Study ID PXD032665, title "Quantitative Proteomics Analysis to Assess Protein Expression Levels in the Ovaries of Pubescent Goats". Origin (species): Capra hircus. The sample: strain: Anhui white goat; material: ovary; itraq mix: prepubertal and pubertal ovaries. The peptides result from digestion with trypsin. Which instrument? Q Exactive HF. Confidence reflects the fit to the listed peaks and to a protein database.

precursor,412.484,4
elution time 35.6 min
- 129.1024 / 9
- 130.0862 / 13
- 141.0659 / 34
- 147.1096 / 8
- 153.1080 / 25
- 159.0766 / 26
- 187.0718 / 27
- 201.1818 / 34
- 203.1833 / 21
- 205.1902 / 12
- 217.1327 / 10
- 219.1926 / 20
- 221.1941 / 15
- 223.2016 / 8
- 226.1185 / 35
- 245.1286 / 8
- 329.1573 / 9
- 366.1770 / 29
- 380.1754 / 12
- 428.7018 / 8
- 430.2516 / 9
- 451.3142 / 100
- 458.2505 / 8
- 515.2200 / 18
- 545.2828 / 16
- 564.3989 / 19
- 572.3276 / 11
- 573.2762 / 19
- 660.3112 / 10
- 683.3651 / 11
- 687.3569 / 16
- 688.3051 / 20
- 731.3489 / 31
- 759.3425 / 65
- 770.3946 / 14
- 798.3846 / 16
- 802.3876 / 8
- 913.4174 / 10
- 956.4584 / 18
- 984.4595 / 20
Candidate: ADDGRPFPQVIK[iTRAQ8plex]
ID confidence: 99%
Molecular formula: C67[13C]7H119N20[15N]O21
Theoretical neutral mass: 1645.9095 Da
Intensity explained: 45%
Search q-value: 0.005
Protein: Fructose-bisphosphate aldolase (ALDOA, A0A8C2S6R2)
Species: Capra hircus
Order not shown by the fragments: A1-D2, D3-R5, P6-F7
Identified fragments: 451.3142 (y1) | 564.3989 (y2) | 187.0718 (b2) | 515.2200 (b5) | 759.3425 (b7) | 380.1754 (b7^2) | 428.7018 (b8^2) | 984.4595 (b9) | 159.0766 (a2) | 731.3489 (a7) | 956.4584 (a9) | 329.1573 (int. DGR) | 458.2505 (int. GRPF)